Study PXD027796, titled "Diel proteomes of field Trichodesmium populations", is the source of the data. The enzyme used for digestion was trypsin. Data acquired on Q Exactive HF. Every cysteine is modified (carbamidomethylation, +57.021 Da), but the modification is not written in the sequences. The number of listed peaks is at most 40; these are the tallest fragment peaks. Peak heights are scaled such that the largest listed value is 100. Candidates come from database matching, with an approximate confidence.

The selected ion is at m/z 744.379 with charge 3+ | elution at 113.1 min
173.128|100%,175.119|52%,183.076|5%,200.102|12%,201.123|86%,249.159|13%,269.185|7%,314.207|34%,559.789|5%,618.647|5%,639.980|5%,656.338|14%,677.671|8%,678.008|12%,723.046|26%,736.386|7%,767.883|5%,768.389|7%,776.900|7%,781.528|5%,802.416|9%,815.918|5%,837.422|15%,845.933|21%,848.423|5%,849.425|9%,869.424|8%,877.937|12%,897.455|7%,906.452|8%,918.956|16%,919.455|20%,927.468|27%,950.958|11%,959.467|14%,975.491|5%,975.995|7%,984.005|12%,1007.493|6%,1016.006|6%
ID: SLLYSDITR(+14.02)P(+15.99)GGNMYTTRR (prob. 20%); alternatively SLLYSDITR(+14.02)PGGNM(+15.99)YTTRR (prob. 10%); alternatively SLLYSDITRPGGNM(+15.99)YTTR(+14.02)R (prob. 5%)
These differ only in where the modification sits.
Peak identities (best match): 173.128 is a2; 175.119 is y1; 201.123 is b2; 314.207 is b3; 639.980 is y16+++; 677.671 is y17+++; 678.008 is y17+++ isotope; 776.900 is y13++; 869.424 is y15-NH3++; 877.937 is y15++; 950.958 is b17++; 959.467 is y16++; 1007.493 is y17-NH3++; 1016.006 is y17++